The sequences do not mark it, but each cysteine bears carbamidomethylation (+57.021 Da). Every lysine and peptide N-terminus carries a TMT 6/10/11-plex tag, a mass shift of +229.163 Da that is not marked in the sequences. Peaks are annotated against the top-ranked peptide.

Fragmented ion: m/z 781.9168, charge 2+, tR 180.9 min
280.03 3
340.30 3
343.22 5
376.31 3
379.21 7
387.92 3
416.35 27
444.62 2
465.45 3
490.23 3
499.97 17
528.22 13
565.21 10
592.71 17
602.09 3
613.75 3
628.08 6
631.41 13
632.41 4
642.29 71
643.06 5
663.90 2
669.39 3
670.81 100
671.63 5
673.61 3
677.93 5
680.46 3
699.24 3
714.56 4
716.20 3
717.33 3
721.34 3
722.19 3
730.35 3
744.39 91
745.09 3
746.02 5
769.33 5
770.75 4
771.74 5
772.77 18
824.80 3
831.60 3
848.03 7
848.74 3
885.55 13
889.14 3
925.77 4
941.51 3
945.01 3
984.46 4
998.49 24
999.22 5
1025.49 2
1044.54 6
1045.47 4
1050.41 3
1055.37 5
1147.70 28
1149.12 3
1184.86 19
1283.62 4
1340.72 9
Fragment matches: 280.03 y3 | 379.21 y4 | 565.21 y6 | 1050.41 y11 | 1147.70 y12 | 416.35 b1 | 885.55 b6 | 998.49 b7 | 1184.86 b9 | 1283.62 b10 | 1340.72 b11 | 490.23 y5-H2O | 744.39 a5 | 772.77 parent-H2O(2+)
Candidate sequences:
* WPGAMLIGEVGFG (prob. 0.99)
PTMs: only the fixed ones
Molecular formula: C71[13C]4H112N15[15N]O18S
Calculated monoisotopic mass: 1561.8166 Da
Mass error: +1.6 ppm
Bond coverage: 7 of 12
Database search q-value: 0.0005
Protein match: Uncharacterized protein (PAPYR_10234, A0ABQ8UC36)
Taxon: Paratrimastix pyriformis
Measured neutral mass: 1561.819 Da

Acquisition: Sample species: Paratrimastix pyriformis. Experimental condition: material: cells; tmt channels: differential centrifugation subcellular fractions (LOPIT). The digestion used trypsin. Spectra were acquired by CID fragmentation; the instrument was Orbitrap Fusion. The fragment scans are low resolution (about ±0.5 m/z).